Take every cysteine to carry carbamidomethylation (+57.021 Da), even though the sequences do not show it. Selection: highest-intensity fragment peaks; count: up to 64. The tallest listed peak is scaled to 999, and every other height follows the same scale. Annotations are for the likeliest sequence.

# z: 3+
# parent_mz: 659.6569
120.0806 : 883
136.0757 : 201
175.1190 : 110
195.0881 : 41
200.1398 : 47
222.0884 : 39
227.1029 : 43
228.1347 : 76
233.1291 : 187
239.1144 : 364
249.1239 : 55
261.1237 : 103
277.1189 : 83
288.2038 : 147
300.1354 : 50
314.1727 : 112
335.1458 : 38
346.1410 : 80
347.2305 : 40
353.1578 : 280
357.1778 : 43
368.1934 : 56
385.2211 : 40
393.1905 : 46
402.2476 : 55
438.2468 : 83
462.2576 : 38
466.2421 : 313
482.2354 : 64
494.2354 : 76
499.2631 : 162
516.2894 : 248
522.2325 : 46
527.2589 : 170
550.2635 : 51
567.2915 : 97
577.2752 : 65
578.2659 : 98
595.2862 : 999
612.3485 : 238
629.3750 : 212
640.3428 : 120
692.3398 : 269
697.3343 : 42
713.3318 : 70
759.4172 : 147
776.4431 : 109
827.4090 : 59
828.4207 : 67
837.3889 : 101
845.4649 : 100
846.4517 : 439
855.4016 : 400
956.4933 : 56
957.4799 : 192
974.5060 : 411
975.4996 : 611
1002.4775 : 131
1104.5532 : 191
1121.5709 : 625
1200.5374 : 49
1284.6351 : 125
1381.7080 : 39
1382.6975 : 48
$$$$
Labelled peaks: {"y1 +R": 175.12, "y3 +QY": 466.24, "y4 +E": 595.29, "b7": 759.42, "b13": 1382.70, "y4-H2O": 577.28, "y4-NH3": 578.27, "y10-H2O": 1200.54, "imm(Y)": 136.08}
Match: SLVVSWSPPAGDWEQYR [fair, 75%]

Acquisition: Taxonomy: Homo sapiens. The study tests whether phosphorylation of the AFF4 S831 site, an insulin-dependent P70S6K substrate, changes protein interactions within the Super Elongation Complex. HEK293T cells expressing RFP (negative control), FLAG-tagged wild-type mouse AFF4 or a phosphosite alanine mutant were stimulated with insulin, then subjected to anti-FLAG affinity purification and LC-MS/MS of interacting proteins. Sample details: strain: HEK293T; material: cells; treatment: insulin; dose: 100 nM; time: 30 min; extract: anti-FLAG immunoprecipitation. Digestion enzyme: trypsin. These spectra were measured on Orbitrap Fusion Lumos. Fragment peaks have been charge-reduced to 1+ wherever their charge could be determined.